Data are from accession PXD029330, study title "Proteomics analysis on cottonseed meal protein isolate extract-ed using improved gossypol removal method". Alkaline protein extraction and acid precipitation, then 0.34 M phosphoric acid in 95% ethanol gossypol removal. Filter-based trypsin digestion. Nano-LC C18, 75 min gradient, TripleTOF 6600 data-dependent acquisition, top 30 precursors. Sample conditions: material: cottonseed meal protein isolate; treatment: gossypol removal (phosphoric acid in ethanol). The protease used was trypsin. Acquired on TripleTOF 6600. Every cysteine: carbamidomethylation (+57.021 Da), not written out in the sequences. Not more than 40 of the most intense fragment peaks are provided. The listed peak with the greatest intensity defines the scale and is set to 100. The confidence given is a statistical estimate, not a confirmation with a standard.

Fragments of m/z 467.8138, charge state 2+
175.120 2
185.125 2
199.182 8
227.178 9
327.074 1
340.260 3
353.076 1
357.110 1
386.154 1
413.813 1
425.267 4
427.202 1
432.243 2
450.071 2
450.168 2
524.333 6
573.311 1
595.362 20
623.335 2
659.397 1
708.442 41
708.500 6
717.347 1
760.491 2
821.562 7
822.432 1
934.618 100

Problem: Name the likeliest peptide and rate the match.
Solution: LIIAVLHR, very high, 99%

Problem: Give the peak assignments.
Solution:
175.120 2 y1
185.125 2 ?
199.182 8 a2
227.178 9 b2
327.074 1 ?
340.260 3 b3
353.076 1 ?
357.110 1 ?
386.154 1 ?
413.813 1 ?
425.267 4 y3
427.202 1 ?
432.243 2 ?
450.071 2 ?
450.168 2 ?
524.333 6 y4
573.311 1 ?
595.362 20 y5
623.335 2 ?
659.397 1 ?
708.442 41 y6
708.500 6 ?
717.347 1 ?
760.491 2 ?
821.562 7 ?
822.432 1 ?
934.618 100 parent

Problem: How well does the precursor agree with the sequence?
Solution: The mass error is +0.7 ppm, as the calculated m/z is 467.8135.

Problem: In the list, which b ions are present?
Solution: b2 and b3.

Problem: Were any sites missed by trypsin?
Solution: No.